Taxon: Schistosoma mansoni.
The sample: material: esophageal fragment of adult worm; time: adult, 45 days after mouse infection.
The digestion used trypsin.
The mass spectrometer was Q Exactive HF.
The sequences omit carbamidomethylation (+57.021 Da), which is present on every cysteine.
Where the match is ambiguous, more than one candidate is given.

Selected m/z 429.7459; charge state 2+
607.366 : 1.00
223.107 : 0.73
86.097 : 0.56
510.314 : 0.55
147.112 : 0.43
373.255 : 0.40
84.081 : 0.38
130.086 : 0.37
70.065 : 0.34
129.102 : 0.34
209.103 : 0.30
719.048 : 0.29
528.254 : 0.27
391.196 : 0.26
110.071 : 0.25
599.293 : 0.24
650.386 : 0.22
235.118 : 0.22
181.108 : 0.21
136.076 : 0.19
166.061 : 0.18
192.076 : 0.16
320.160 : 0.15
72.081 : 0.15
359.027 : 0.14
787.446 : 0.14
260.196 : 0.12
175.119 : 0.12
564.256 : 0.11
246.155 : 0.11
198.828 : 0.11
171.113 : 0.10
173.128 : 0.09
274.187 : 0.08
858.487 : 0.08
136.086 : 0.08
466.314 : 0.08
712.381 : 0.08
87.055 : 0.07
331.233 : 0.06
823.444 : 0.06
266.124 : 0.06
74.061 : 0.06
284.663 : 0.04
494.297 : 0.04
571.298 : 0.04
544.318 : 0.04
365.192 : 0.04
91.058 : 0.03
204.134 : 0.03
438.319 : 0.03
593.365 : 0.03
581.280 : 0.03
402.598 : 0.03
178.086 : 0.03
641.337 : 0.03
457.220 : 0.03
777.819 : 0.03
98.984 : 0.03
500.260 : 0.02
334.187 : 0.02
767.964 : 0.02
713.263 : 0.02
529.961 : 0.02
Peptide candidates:
- AHGVYAIK, 0.99
PTMs: none
Monoisotopic mass: 857.4759 Da
Precursor error: +1.5 ppm
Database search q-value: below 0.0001
Neutral mass: 857.477 Da
Order not fixed by the main ion series: none
Ions assigned:
607.366 : 1.00 [?]
223.107 : 0.73 [?]
86.097 : 0.56 [Imm-L/I]
510.314 : 0.55 [?]
147.112 : 0.43 [y1]
373.255 : 0.40 [?]
84.081 : 0.38 [Imm-K-NH3]
130.086 : 0.37 [y1-NH3]
70.065 : 0.34 [?]
129.102 : 0.34 [y1-H2O]
209.103 : 0.30 [b2]
719.048 : 0.29 [?]
528.254 : 0.27 [b5]
391.196 : 0.26 [internal-GVYA]
110.071 : 0.25 [Imm-H]
599.293 : 0.24 [b6]
650.386 : 0.22 [y6]
235.118 : 0.22 [?]
181.108 : 0.21 [a2]
136.076 : 0.19 [Imm-Y]
166.061 : 0.18 [?]
192.076 : 0.16 [?]
320.160 : 0.15 [internal-GVY]
72.081 : 0.15 [Imm-V]
359.027 : 0.14 [?]
787.446 : 0.14 [y7]
260.196 : 0.12 [y2]
175.119 : 0.12 [?]
564.256 : 0.11 [?]
246.155 : 0.11 [?]
198.828 : 0.11 [?]
171.113 : 0.10 [?]
173.128 : 0.09 [?]
274.187 : 0.08 [?]
858.487 : 0.08 [precursor]
136.086 : 0.08 [?]
466.314 : 0.08 [?]
712.381 : 0.08 [b7]
87.055 : 0.07 [?]
331.233 : 0.06 [y3]
823.444 : 0.06 [?]
266.124 : 0.06 [b3]
74.061 : 0.06 [?]
284.663 : 0.04 [?]
494.297 : 0.04 [y4]
571.298 : 0.04 [a6]
544.318 : 0.04 [?]
365.192 : 0.04 [b4]
91.058 : 0.03 [?]
204.134 : 0.03 [?]
438.319 : 0.03 [?]
593.365 : 0.03 [y5]
581.280 : 0.03 [b6-H2O]
402.598 : 0.03 [?]
178.086 : 0.03 [?]
641.337 : 0.03 [?]
457.220 : 0.03 [internal-HGVY]
777.819 : 0.03 [?]
98.984 : 0.03 [?]
500.260 : 0.02 [a5]
334.187 : 0.02 [?]
767.964 : 0.02 [?]
713.263 : 0.02 [?]
529.961 : 0.02 [?]